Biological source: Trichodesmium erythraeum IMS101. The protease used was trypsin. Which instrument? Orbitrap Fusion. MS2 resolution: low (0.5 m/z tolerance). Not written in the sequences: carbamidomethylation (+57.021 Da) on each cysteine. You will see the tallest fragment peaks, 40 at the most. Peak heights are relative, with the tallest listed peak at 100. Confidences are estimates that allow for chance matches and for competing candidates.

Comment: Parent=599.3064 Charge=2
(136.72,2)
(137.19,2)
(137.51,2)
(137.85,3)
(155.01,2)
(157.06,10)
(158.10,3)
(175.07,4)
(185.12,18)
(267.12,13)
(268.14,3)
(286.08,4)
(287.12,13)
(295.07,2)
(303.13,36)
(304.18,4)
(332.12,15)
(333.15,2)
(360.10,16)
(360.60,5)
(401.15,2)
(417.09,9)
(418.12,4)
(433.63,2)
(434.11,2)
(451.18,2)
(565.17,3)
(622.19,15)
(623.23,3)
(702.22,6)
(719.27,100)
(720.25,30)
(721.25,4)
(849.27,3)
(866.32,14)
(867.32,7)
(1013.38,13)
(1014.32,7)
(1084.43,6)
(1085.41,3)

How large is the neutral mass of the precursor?
Neutral mass = 2 × (m/z − 1.00728) = 1196.598 Da.

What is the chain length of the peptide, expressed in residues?
Residue count: 10.

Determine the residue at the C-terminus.
R, that is, arginine.

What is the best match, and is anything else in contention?
LAFFPGFDQR (prob. 0.99)

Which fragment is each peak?
175.07 is y1, 303.13 is y2, 418.12 is y3, 565.17 is y4, 622.19 is y5, 719.27 is y6, 360.10 is y6^2, 866.32 is y7, 1013.38 is y8, 1084.43 is y9, 185.12 is b2, 332.12 is b3, 286.08 is y2-NH3, 401.15 is y3-NH3, 702.22 is y6-NH3, 849.27 is y7-NH3, 451.18 is a4, 157.06 is a2 or y1-H2O, 623.23 is y5 13C, 720.25 is y6 13C, 1014.32 is y8 13C, 1085.41 is y9 13C

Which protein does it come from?
Protein tas (Tery_2669, Q111G2), residues 254 to 263.

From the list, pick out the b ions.
b2 and b3.

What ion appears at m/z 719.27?
At m/z 719.27: y6, corresponding to the last 6 residues (PGFDQR), charge 1+.